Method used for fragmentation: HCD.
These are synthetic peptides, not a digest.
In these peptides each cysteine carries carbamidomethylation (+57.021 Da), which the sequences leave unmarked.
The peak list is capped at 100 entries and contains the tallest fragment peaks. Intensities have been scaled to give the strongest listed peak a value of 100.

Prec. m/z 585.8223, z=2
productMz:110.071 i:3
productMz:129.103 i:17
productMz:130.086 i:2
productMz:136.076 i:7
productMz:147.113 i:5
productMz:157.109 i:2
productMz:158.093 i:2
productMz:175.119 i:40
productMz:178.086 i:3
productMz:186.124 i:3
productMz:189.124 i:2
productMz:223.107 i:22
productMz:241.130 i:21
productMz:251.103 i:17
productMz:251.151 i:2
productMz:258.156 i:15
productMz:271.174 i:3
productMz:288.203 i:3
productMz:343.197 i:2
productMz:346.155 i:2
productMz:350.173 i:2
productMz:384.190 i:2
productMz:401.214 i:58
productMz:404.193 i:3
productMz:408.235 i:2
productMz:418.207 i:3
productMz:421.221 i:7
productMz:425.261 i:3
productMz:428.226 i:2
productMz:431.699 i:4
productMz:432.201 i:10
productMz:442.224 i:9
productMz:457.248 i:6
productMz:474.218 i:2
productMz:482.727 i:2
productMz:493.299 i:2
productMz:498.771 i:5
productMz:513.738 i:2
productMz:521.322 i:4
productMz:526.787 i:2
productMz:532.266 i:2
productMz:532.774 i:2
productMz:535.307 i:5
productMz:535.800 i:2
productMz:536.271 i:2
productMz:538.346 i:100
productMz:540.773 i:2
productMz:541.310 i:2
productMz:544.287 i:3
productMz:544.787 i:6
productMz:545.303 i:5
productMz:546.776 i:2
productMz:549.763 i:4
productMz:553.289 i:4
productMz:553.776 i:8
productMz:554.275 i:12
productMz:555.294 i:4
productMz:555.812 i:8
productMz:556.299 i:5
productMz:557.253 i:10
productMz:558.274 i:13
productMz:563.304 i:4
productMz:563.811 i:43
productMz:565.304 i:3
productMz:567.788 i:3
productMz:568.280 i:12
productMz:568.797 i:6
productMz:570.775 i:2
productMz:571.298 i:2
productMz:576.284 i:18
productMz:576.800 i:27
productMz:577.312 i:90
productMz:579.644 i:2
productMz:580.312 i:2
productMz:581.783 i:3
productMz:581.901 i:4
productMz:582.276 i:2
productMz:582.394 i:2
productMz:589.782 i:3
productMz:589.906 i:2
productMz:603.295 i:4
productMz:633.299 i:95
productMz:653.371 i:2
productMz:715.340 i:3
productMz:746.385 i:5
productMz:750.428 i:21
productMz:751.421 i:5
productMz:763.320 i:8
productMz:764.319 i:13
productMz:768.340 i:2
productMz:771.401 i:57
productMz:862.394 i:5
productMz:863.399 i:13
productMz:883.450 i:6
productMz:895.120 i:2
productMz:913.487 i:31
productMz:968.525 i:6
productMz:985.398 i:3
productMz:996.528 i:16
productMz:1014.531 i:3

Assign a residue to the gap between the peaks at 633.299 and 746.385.
The gap amounts to 113.086; the matching residue is leucine or isoleucine (L/I) at residue mass 113.084.

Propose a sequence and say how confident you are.
TRYPDIHLR [confident, 99%]

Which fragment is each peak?
- imm H, 110.071
- imm Y, 136.076
- y1-H2O+, 157.109
- y1-NH3+, 158.093
- y1+, 175.119
- b2-NH3+, 241.130
- int IH, 251.151
- b2+, 258.156
- y2-NH3+, 271.174
- y2+, 288.203
- b3-NH3+, 404.193
- y3-NH3+, 408.235
- b3+, 421.221
- y3+, 425.261
- b7++, 442.224
- y7++, 457.248
- b8++, 498.771
- y4-NH3+, 521.322
- y8-NH3++, 526.787
- y8++, 535.307
- y4+, 538.346
- prec-NH3++, 577.312
- b5+, 633.299
- y5+, 653.371
- b6+, 746.385
- y6+, 750.428
- b7+, 883.450
- y7+, 913.487
- a8+, 968.525
- b8+, 996.528

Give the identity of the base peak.
The annotation at m/z 538.346 is y4+, which stands for the last 4 residues (IHLR), charge 1+.

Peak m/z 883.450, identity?
The ion observed at m/z 883.450 is b7+. It represents the first 7 residues (TRYPDIH), charge 1+.

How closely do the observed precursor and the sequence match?
Using the theoretical m/z of 585.8225, one obtains an error of -0.4 ppm.